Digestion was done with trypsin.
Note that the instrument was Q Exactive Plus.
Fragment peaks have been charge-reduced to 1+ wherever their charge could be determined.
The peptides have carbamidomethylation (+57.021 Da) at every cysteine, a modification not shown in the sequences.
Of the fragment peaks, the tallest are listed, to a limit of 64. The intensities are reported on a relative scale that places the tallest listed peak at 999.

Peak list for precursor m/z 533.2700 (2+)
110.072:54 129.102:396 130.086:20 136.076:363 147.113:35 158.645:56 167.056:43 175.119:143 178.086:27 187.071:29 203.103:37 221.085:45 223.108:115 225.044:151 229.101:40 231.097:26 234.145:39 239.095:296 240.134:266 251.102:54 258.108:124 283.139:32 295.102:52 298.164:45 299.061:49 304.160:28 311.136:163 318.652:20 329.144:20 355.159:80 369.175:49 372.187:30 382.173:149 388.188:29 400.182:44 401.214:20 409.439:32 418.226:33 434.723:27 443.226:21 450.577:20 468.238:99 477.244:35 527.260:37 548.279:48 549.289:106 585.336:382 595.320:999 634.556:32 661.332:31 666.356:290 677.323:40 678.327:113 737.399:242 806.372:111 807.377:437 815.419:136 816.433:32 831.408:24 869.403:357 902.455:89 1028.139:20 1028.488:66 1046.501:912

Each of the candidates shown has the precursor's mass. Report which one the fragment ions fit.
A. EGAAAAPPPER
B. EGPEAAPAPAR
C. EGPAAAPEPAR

Choice A (EGAAAAPPPER).

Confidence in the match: near certain
Fragment annotation: 175.119 = y1 | 187.071 = b2 | 240.134 = internal-AAP | 258.108 = b3 | 298.164 = y5++ | 304.160 = y2 | 311.136 = b4-H2O | 329.144 = b4 | 372.187 = a5 | 382.173 = b5-H2O | 400.182 = b5 | 401.214 = y3 | 595.320 = y5 | 666.356 = y6 | 737.399 = y7